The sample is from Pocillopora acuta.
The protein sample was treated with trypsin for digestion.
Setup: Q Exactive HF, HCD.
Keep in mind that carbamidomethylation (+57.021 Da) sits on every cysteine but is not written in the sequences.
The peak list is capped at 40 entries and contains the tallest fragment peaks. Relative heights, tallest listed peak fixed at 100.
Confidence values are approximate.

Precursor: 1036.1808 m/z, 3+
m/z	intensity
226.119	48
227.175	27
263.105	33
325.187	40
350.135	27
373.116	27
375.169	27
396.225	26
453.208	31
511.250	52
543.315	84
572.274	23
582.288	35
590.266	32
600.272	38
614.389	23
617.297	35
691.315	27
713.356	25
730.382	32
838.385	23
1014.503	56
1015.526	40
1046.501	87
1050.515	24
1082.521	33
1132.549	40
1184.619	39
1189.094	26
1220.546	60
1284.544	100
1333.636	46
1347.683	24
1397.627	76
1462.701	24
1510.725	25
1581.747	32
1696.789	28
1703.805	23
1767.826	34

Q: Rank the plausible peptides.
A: LLEM(+15.99)NLLTAPQVADAILGNQM(+15.99)FTHYDR
How sure: 0.99

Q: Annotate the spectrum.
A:
internal-PQ 226.119
b2 227.175
internal-PQV 325.187
internal-M(+15.99)NL 375.169
internal-APQV 396.225
y3 453.208
internal-PQVAD 511.250
internal-PQVADA 582.288
y4 590.266
b5-NH3 600.272
b5 617.297
y5 691.315
b6-NH3 713.356
b6 730.382
y6 838.385
y18-CH4SO^2 1014.503
y18^2 1046.501
y20^2 1132.549
y21^2 1189.094
y10-CH4SO 1220.546
y10 1284.544
y11-CH4SO 1333.636
y11 1397.627
y12 1510.725
y13 1581.747
y14 1696.789
y15-CH4SO 1703.805
y15 1767.826
Probably mixed in: FDSLFDYGNELLDPEAVK [z=2] - b2 263.105, b3 350.135, y5 543.315, y11 1184.619, y12 1347.683, y13 1462.701